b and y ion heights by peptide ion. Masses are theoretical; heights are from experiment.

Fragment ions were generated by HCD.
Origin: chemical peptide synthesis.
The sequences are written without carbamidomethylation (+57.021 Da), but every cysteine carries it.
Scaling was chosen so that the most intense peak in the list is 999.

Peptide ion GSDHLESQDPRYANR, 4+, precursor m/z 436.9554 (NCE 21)
145.061 → 20 b2; 363.656 → 20 b7^2; 388.712 → 999 y6^2;
446.225 → 30 y7^2; 485.199 → 60 b9^2; 510.254 → 40 y8^2;
534.254 → 120 y13^3; 553.771 → 100 y9^2; 563.264 → 40 y14^3;
618.292 → 20 y10^2; 639.273 → 70 b6; 726.305 → 20 b7

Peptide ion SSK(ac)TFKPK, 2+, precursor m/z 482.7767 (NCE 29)
147.113 → 529 y1; 175.071 → 250 b2; 244.166 → 999 y2;
345.177 → 200 b3; 372.261 → 160 y3; 395.745 → 549 y6^2;
439.261 → 440 y7^2; 446.225 → 130 b4; 519.329 → 260 y4;
620.377 → 789 y5; 790.482 → 430 y6; 818.441 → 200 b7

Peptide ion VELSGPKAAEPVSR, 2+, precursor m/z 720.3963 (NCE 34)
175.119 → 280 y1; 229.118 → 999 b2; 262.151 → 80 y2;
342.202 → 110 b3; 429.234 → 90 b4; 458.272 → 949 y4;
477.772 → 350 y9^2; 506.283 → 370 y10^2; 540.290 → 40 b11^2;
549.799 → 779 y11^2; 587.315 → 200 y5; 606.341 → 979 y12^2;
658.352 → 669 y6; 670.862 → 490 y13^2; 711.404 → 260 b7;
729.389 → 969 y7; 782.441 → 100 b8; 853.478 → 60 b9;
857.484 → 230 y8; 954.537 → 659 y9; 982.520 → 150 b10;
1011.558 → 679 y10; 1098.590 → 779 y11; 1211.674 → 320 y12;
1340.717 → 40 y13

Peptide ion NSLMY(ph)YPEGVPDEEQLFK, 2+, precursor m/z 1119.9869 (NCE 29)
147.113 → 20 y1; 202.082 → 30 b2; 315.166 → 330 b3;
446.207 → 40 b4; 535.324 → 40 y4; 664.366 → 90 y5;
689.236 → 290 b5; 694.341 → 40 y12^2; 775.872 → 30 y13^2;
793.409 → 50 y6; 852.300 → 140 b6; 1005.489 → 839 y8;
1104.557 → 50 y9; 1161.579 → 190 y10; 1234.485 → 40 b10;
1290.621 → 50 y11; 1387.674 → 999 y12; 1550.737 → 320 y13;
1793.767 → 50 y14

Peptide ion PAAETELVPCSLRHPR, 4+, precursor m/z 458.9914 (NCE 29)
169.097 → 10 b2; 240.134 → 20 b3; 272.172 → 10 y2;
341.515 → 110 y8^3; 369.177 → 50 b4; 383.228 → 10 y6^2;
409.231 → 10 y3; 463.243 → 30 y7^2; 470.225 → 30 b5;
511.769 → 999 y8^2; 561.303 → 120 y9^2; 599.267 → 130 b6;
617.846 → 100 y10^2; 712.351 → 90 b7

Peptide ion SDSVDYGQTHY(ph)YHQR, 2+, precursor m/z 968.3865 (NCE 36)
175.119 → 579 y1; 203.066 → 579 b2; 290.098 → 719 b3;
303.178 → 460 y2; 440.236 → 430 y3; 504.194 → 190 b5;
603.300 → 150 y4; 635.262 → 410 y9^2; 716.793 → 549 y10^2;
774.307 → 220 y11^2; 846.329 → 999 y5; 983.388 → 599 y6;
1084.436 → 679 y7; 1269.516 → 639 y9; 1432.579 → 150 y10

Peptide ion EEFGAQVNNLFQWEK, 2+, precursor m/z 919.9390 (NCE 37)
147.113 → 350 y1; 259.092 → 759 b2; 406.161 → 30 b3;
462.235 → 999 y3; 534.219 → 50 b5; 590.293 → 559 y4;
737.362 → 669 y5; 850.446 → 250 y6; 964.489 → 180 y7;
1078.532 → 500 y8; 1177.600 → 240 y9; 1305.659 → 50 y10;
1376.696 → 40 y11; 1433.717 → 100 y12

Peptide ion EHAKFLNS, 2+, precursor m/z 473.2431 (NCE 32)
106.050 → 290 y1; 220.093 → 440 y2; 267.109 → 999 b2;
338.146 → 320 b3; 408.722 → 500 y7^2; 420.722 → 130 b7^2;
466.241 → 150 b4; 608.340 → 190 y5; 613.309 → 250 b5;
679.377 → 539 y6; 726.393 → 290 b6

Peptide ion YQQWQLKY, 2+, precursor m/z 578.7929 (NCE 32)
182.081 → 999 y1; 292.129 → 789 b2; 310.176 → 809 y2;
420.188 → 320 b3; 423.260 → 410 y3; 488.256 → 220 b7^2;
497.261 → 80 y7^2; 551.319 → 150 y4; 606.267 → 180 b4;
737.398 → 250 y5; 865.457 → 440 y6; 993.515 → 180 y7